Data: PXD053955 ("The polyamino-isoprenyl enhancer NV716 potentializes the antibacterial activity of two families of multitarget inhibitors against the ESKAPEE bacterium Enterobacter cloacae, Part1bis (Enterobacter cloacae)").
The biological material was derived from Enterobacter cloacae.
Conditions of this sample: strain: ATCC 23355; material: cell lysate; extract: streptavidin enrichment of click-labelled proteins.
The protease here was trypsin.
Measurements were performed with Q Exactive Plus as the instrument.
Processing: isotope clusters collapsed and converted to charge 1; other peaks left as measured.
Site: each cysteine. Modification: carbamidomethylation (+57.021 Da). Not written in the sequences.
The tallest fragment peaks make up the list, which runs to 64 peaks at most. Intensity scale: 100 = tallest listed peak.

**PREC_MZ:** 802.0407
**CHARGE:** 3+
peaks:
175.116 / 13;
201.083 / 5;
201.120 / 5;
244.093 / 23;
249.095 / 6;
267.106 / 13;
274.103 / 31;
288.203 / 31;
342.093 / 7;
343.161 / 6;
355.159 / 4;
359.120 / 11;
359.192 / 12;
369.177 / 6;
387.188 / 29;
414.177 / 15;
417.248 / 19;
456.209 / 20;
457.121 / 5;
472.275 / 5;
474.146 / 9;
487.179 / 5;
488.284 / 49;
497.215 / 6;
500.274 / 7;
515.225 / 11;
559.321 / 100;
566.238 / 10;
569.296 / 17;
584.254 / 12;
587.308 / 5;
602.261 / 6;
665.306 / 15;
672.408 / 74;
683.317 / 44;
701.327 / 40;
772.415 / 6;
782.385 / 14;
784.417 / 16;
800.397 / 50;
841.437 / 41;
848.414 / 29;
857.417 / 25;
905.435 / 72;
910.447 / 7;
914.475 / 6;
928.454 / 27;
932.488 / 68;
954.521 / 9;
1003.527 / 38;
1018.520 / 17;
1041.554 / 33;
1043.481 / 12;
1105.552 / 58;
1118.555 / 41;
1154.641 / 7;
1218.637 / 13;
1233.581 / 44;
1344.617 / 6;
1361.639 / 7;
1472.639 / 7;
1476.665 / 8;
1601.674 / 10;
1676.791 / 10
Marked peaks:
244.093	internal DQ
288.203	y2
343.161	internal VGAD
359.120	internal DQD
414.177	b3
417.248	y3
474.146	internal DQDD
488.284	y4
497.215	b4-H2O
515.225	b4
559.321	y5
602.261	b5
672.408	y6
683.317	b6-H2O
701.327	b6
782.385	b7-H2O
800.397	b7
857.417	b8
910.447	b9-H2O
914.475	y8-H2O
928.454	b9
932.488	y8
1003.527	y9
1043.481	b10
1118.555	y10
1233.581	y11
1344.617	y12-NH3
1361.639	y12
1472.639	b14
1476.665	y13
1601.674	b15
First choice: EHFTSVVGADQDDAEMLAAELR (very high)
Chemical formula: C101H158N28O38S
Calculated monoisotopic mass: 2403.1013 Da
Backbone bonds with an ion: 18 of 21